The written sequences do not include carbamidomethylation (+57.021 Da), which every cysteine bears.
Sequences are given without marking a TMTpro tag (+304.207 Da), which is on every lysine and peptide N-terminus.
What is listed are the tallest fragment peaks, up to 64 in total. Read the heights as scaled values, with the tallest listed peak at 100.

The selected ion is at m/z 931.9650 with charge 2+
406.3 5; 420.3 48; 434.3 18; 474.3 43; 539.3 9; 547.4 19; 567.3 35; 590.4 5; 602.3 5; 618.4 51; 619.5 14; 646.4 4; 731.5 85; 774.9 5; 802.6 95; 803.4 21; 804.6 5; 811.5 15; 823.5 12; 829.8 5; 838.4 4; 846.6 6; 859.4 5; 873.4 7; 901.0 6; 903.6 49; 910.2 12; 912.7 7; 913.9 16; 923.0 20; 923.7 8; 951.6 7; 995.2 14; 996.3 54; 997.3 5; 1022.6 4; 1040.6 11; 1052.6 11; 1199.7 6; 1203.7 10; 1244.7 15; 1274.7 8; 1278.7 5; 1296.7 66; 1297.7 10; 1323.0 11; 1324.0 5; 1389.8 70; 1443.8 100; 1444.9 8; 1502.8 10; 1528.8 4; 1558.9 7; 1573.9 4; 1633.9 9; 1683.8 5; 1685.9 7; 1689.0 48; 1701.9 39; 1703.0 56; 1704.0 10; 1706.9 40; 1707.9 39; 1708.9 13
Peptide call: DFPFTQYADLADR - confident
Modified residues: only the fixed ones; Elemental formula: C79[13C]7H124N18[15N]2O26; Calculated mass: 1861.9171 Da; Precursor mass error: -0.9 ppm; Backbone bonds with an ion: 12 of 12; Protein: Probable allantoicase (alc, A0A5P2AQB5); Species: Streptomyces venezuelae; Neutral mass: 1861.915 Da; Cleavage: one end was not made by the enzyme; Order not shown by the fragments: none
Fragment annotation: 474.3: y4; 823.5: y7; 951.6: y8; 1052.6: y9; 1199.7: y10; 1296.7: y11; 1443.8: y12; 420.3: b1; 567.3: b2; 811.5: b4; 912.7: b5; 1040.6: b6; 1203.7: b7; 1274.7: b8; 1389.8: b9; 1502.8: b10; 1573.9: b11; 1689.0: b12; 1278.7: y11-H2O; 646.4: b3-H2O; 1022.6: b6-H2O; 539.3: a2; 923.0: prec-H2O^2; 1297.7: y11 M+1; 1444.9: y12 M+1

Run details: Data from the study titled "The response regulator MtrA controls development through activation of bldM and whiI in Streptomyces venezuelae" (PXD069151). Sample source (organism): Streptomyces venezuelae. The peptides come from proteins digested with trypsin. The fragmentation method was CID, and the measurements were made on Orbitrap Eclipse. Expect fragment mass errors of up to 0.5 m/z.